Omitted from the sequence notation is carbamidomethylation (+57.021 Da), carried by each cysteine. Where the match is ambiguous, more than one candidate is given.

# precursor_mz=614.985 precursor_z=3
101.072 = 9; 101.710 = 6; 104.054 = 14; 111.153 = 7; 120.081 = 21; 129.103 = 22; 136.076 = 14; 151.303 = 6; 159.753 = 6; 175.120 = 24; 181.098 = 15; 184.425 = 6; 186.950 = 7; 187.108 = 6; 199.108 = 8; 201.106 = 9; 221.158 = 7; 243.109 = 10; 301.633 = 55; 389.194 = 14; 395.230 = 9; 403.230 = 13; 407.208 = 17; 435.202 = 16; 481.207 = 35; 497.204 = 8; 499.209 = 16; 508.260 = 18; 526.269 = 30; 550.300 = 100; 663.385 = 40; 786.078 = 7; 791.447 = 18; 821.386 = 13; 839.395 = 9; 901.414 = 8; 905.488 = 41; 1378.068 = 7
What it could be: {"MPPTVPESVNQLFLDR": "99%"}
Bond coverage: 8 of 15 | Protein match: LRRNT domain-containing protein (prelp.S, A0A974HVP4) | Location: 227-242 | Protein's organism: Xenopus laevis | Precursor neutral mass: 1841.933 Da | Order not shown by the fragments: M1-V5, P6-S8, L14-D15
Assigned peaks:
101.072 = 9 "Imm-Q"; 101.710 = 6 "?"; 104.054 = 14 "Imm-M"; 111.153 = 7 "?"; 120.081 = 21 "Imm-F"; 129.103 = 22 "?"; 136.076 = 14 "?"; 151.303 = 6 "?"; 159.753 = 6 "?"; 175.120 = 24 "y1"; 181.098 = 15 "internal PT-18"; 184.425 = 6 "?"; 186.950 = 7 "?"; 187.108 = 6 "internal SV"; 199.108 = 8 "internal PT"; 201.106 = 9 "a2"; 221.158 = 7 "?"; 243.109 = 10 "internal NQ"; 301.633 = 55 "?"; 389.194 = 14 "?"; 395.230 = 9 "internal PPTV"; 403.230 = 13 "y3"; 407.208 = 17 "?"; 435.202 = 16 "?"; 481.207 = 35 "?"; 497.204 = 8 "?"; 499.209 = 16 "?"; 508.260 = 18 "b5-18"; 526.269 = 30 "b5"; 550.300 = 100 "y4"; 663.385 = 40 "y5"; 786.078 = 7 "?"; 791.447 = 18 "y6"; 821.386 = 13 "b8-18"; 839.395 = 9 "b8"; 901.414 = 8 "?"; 905.488 = 41 "y7"; 1378.068 = 7 "?"

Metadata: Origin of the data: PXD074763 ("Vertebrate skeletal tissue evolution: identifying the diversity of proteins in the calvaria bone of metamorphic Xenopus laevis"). The sample under study is from Xenopus laevis. Proteolysis was carried out with trypsin. Data acquired on Q Exactive HF-X. Note that fragments of known charge are reported as if singly charged.